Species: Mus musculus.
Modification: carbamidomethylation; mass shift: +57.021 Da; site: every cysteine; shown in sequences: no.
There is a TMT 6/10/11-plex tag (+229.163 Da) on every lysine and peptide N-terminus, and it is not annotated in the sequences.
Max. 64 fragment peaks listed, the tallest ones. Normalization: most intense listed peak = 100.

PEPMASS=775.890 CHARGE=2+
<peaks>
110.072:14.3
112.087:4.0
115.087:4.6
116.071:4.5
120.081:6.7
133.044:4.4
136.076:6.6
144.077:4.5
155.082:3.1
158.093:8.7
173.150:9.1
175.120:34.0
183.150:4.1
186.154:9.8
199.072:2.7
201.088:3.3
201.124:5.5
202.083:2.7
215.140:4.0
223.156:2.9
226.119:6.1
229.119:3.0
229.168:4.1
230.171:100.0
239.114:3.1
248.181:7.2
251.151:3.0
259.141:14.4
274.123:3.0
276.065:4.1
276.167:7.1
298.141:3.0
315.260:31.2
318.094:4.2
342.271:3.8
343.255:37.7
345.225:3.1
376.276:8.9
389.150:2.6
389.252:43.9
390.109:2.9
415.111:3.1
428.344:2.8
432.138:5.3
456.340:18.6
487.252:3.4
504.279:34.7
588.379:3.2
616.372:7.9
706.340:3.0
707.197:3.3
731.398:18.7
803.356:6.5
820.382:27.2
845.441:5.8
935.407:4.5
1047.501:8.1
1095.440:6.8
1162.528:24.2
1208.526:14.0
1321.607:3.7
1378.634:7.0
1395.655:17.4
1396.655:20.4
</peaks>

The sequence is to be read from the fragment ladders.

The precursor appears at m/z 775.890 with charge 2+; its neutral mass is 1549.765 Da.

Reading the y ions from the C-terminus, with water plus a proton (19.018) as the start:
y1 175.120: +156.102 = R
y2 276.167: +101.047 = T
y3 389.252: +113.085 = L/I
y4 504.279: +115.027 = a mass that would fit D
y6 706.340: +202.061 = perhaps A + M, or D + S (order unknown)
y7 820.382: +114.042 = N
y8 935.407: +115.025 = D
y9 1095.440: +160.033 = C(+57.02)
y10 1208.526: +113.086 = L/I
Final y -> MH+: 342.25 = L/I with the terminal +229.16

b ladder, starting at 1.007 for a proton, read from the N-terminus:
b1 343.255: +342.248 = L/I with the terminal +229.16
b2 456.340: +113.085 = L/I
b3 616.372: +160.032 = C(+57.02)
b4 731.398: +115.026 = D
b5 845.441: +114.043 = N
b7 1047.501: +202.060 = perhaps A + M, or D + S (order unknown)
b8 1162.528: +115.027 = a mass that would fit D
Remainder from the last b ion to MH+ minus water: 370.23 = residues left unassigned

These singly charged ions give only part of the sequence: LLCDN(202.060 Da)(115.027 Da)LTR. Leu and Ile weigh the same, so both are written L.

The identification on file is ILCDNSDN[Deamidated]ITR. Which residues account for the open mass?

The gap of 202.060 is SD, calculated 202.059.
The gap of 115.027 is N[Deamidated], calculated 115.027.
The peptide's calculated mass is 1549.761 Da.

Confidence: almost certain
Interpreted peaks: 112.087: imm(R-NH3), 133.044: imm(C(cam)), 158.093: y1-NH3, 175.120: y1, 201.124: int N[Deamidated]I-CO, 202.083: int NS, 215.140: int IT, 229.119: int N[Deamidated]I, 230.171: whole tag, 259.141: y2-NH3, 274.123: int LC, 276.065: int CD, 276.167: y2, 315.260: a1, 318.094: int SDN[Deamidated], 343.255: b1, 389.150: int LCD, 389.252: y3, 390.109: int CDN, 428.344: a2, 432.138: int DNSD, 456.340: b2, 487.252: y4-NH3, 504.279: y4, 588.379: a3, 616.372: b3, 706.340: y6, 731.398: b4, 803.356: y7-NH3, 820.382: y7, 845.441: b5, 935.407: y8, 1047.501: b7, 1095.440: y9, 1162.528: b8, 1208.526: y10